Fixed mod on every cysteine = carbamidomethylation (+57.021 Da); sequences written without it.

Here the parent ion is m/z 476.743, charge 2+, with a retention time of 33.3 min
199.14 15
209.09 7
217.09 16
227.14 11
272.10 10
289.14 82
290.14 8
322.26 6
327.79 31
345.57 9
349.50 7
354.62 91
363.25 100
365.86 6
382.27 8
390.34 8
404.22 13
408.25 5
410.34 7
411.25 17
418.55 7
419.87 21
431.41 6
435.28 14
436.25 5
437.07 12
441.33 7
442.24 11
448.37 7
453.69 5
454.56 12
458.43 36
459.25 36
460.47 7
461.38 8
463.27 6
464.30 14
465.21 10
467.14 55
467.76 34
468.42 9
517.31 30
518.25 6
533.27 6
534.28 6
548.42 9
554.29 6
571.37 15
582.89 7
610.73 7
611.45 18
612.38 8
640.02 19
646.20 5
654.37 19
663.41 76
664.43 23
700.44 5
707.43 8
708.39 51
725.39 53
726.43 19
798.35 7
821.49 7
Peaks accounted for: 354.62 is y5 2+, 708.39 is y5, 467.76 is precursor-H2O 2+, 411.25 is y6 2+, 217.09 is a2, 571.37 is y4, 442.24 is y3, 227.14 is b2-H2O, 382.27 is b3, 798.35 is b6, 821.49 is y6, 554.29 is y4-NH3
Assignment: MLHETWK[Label:13C(6)15N(2)]
Confidence: 99%
Chemical formula: C37[13C]6H65N9[15N]2O11S; Monoisotopic mass: 951.4728 Da; Matched intensity: 23%; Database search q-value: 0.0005; Taxon: Staphylococcus aureus; Measured neutral mass: 951.471 Da

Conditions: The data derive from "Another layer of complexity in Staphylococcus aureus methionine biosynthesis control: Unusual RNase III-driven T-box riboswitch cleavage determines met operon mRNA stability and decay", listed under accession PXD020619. organism=Staphylococcus aureus subsp. aureus str. Newman. Proteolytic enzyme: trypsin. Ions fragmented via CID. Fragments were measured at unit resolution, so match them within 0.5 m/z.